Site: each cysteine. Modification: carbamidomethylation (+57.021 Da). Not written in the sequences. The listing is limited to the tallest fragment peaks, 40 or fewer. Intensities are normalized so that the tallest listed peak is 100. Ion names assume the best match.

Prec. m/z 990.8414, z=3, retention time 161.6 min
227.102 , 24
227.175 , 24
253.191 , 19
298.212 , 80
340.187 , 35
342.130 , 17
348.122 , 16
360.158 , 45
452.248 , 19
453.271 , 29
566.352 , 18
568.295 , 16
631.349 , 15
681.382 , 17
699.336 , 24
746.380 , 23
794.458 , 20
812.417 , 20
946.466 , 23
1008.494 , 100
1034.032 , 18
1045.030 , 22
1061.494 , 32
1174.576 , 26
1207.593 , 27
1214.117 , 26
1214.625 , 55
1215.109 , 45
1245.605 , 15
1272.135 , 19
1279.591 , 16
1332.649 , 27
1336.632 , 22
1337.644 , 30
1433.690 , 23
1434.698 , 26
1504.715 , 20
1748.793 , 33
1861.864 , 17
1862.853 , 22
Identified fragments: 298.212 [b3], 1214.625 [y22^2 M+1], 360.158 [internal LMD], 340.187 [internal PEI], 1748.793 [y16], 1061.494 [y9], 453.271 [internal PEIL], 1332.649 [y12], 1434.698 [y13 M+1], 1174.576 [y10], 1214.117 [y22^2], 746.380 [y6], 1433.690 [y13], 946.466 [y8], 1862.853 [y17 M+1], 1504.715 [y14], 566.352 [internal PEILL], 342.130 [internal DPE], 1861.864 [y17], 1245.605 [y11]
Possible sequences: {"ALLMDPEILLLDEATSALDAESEHFVK": 0.90}
PTMs: none
Precursor mass error: +2.7 ppm
Explained intensity: 53%
Bonds covered: 12 of 26
Protein match: Uncharacterized protein (NEMVEDRAFT_v1g206043, A7S348)
Protein positions: 709-735
Protein's organism: Nematostella vectensis
Precursor neutral mass: 2969.502 Da
Order not fixed by the main ion series: A1-L3, M4-D5, P6-L10, D12-E13, A20-E21, S22-K27

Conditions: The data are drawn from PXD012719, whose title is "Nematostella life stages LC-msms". Species sampled: Nematostella vectensis. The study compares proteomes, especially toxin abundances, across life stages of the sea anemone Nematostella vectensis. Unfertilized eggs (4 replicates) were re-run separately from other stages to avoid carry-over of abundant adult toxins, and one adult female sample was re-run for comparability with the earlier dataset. enzyme=trypsin. How were the spectra acquired? On Q Exactive, using HCD.